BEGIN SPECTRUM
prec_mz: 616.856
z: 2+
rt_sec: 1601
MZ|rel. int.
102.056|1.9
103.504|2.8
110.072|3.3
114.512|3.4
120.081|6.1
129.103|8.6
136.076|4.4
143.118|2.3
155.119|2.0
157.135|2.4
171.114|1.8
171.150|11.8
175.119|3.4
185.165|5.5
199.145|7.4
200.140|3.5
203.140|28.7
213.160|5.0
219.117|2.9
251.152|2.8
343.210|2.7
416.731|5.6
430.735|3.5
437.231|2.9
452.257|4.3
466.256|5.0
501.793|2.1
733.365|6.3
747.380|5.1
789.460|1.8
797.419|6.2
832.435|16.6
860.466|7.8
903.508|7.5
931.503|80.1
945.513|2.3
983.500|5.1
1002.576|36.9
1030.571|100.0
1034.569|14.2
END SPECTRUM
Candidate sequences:
  VVYNRDLAVIA - 99%
Mods: none | Formula: C56H93N15O16 | Theoretical neutral mass: 1231.6925 Da | Intensity explained: 77% | Cleavages seen: 5 of 10 | Residues whose order the peaks leave open: Y3-D6, I10-A11
Interpreted peaks: 136.076 = Y immonium | 143.118 = internal-AV-CO | 171.114 = internal-AV | 171.150 = a2 | 185.165 = internal-VI-CO | 199.145 = b2 | 203.140 = y2 | 213.160 = internal-VI | 430.735 = b7²⁺ | 466.256 = b8²⁺ | 747.380 = b6 | 860.466 = b7 | 903.508 = a8 | 931.503 = b8 | 1002.576 = a9 | 1030.571 = b9 | 1034.569 = y9

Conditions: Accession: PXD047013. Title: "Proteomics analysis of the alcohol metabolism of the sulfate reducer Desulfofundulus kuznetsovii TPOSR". This one is from Desulfofundulus sp. TPOSR. The digesting enzyme was trypsin. Spectra were acquired by HCD fragmentation; the instrument was Orbitrap Exploris 480.